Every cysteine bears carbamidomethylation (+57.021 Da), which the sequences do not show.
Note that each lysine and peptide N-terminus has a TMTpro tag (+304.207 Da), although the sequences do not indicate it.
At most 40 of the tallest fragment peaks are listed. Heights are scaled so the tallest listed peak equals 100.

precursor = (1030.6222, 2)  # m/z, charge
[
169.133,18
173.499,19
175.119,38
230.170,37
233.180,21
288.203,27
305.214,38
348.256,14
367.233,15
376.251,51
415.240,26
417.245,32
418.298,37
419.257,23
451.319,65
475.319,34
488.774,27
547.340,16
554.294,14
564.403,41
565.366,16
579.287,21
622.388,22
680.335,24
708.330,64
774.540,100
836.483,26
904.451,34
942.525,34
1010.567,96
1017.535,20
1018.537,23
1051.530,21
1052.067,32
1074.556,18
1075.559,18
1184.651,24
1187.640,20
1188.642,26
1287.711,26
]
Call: NCEPVIGLVPILK
Confidence in the match: 99%
Modified residues: only the fixed ones
Elemental formula: C82[13C]14H164N18[15N]4O24S
Calculated monoisotopic mass: 2059.2361 Da
Matched intensity: 44%
Backbone bonds with an ion: 10 of 12
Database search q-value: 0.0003
Source protein: Small ribosomal subunit protein uS7m (Mrps7, Q5I0K8)
Residues: 151-163
Precursor neutral mass: 2059.230 Da
Ion assignments:
- 305.214: whole tag
- 367.233: internal-PVIG
- 419.257: b1
- 451.319: y1
- 564.403: y2
- 579.287: b2
- 680.335: a3
- 708.330: b3
- 774.540: y4
- 904.451: b5
- 1017.535: b6
- 1018.537: b6 isotope
- 1074.556: b7
- 1075.559: b7 isotope
- 1187.640: b8
- 1188.642: b8 isotope

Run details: The origin of the sample is Rattus norvegicus. Sample details: material: whole brain. The proteins had been digested by trypsin. Note that the data were acquired on Orbitrap Fusion with HCD fragmentation.